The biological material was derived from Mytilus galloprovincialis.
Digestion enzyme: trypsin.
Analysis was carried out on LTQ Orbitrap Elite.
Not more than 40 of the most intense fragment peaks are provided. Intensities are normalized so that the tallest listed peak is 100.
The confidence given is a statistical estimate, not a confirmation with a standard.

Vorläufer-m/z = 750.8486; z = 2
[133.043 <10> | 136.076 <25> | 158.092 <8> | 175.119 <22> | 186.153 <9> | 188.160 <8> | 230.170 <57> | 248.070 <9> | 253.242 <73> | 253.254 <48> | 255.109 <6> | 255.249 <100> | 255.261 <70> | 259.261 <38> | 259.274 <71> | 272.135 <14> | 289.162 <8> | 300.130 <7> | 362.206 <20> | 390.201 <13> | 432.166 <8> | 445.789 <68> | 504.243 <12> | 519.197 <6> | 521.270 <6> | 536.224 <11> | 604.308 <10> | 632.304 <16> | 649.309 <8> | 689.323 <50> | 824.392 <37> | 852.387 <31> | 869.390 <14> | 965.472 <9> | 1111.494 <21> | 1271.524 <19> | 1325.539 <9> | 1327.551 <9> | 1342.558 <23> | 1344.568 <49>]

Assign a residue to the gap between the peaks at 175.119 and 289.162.
Gap of 114.043 observed, consistent with residue mass 114.043 for asparagine (N).

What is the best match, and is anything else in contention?
(tmt)-C(cam)GGQGYLSC(cam)NR
Chance of being right: 0.99
Also possible: none close

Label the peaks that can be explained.
y1 at 175.119, y2 at 289.162, y4 at 536.224, y5 at 649.309, y7 at 869.390, y10 at 1111.494, b1 at 390.201, b3 at 504.243, b4 at 632.304, b5 at 689.323, b6 at 852.387, b7 at 965.472, y1-17 at 158.092, y2-17 at 272.135, y3-17 at 432.166, y4-17 at 519.197, a1 at 362.206, a4 at 604.308, a6 at 824.392, int GGQG at 300.130, immonium C(cam) at 133.043, immonium Y at 136.076, whole tag at 230.170

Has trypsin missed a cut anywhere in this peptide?
The peptide contains none.

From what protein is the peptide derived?
Acyl-coenzyme A oxidase (MGAL_10B014494, A0A8B6F498), residues 440 to 450.